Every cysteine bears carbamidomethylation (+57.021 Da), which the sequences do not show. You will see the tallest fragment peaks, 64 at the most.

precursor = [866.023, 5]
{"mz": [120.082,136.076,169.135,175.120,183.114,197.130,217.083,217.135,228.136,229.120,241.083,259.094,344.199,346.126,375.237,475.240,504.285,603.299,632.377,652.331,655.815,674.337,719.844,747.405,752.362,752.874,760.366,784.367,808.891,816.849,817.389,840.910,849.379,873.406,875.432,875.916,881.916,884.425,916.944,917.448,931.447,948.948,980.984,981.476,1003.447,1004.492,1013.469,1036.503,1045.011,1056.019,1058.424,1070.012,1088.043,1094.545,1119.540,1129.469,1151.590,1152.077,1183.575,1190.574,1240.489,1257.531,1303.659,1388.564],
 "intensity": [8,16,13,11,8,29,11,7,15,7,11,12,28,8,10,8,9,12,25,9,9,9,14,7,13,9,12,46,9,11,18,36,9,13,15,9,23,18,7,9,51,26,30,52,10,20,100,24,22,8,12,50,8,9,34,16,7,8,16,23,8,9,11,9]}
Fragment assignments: 136.076 -> Imm-Y; 175.120 -> y1+; 217.083 -> int SE; 228.136 -> int VQ; 229.120 -> int VE; 241.083 -> int EE-H2O; 259.094 -> int EE; 346.126 -> int SEE; 375.237 -> y3+; 504.285 -> y4+; 632.377 -> y5+; 652.331 -> y11++; 655.815 -> b10++; 719.844 -> b11++; 747.405 -> y6+; 760.366 -> y13++; 784.367 -> b12++; 817.389 -> y14++; 840.910 -> b13++; 873.406 -> y15-NH3++; 875.916 -> b14-NH3++; 881.916 -> y15++; 884.425 -> b14++; 931.447 -> y16++; 948.948 -> b15++; 980.984 -> y17++; 1013.469 -> b16++; 1036.503 -> y18-NH3++; 1045.011 -> y18++; 1070.012 -> b17++; 1094.545 -> y19++; 1119.540 -> y9+; 1183.575 -> b19++; 1190.574 -> y10+; 1303.659 -> y11+
Ranking:
1) [+42.0106]-M[+15.9949]IRQERSTSYQELSEELVQVVENSELADEQDKETVR (0.99)
Modified residues: acetylation on the N-terminus and oxidation on M1 | Formula: C179H293N51O71S | Explained intensity: 67% | Bonds covered: 22 of 35 | Taxon: Homo sapiens

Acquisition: Species: Homo sapiens. The proteins were cleaved with trypsin. Peptides were fragmented with HCD.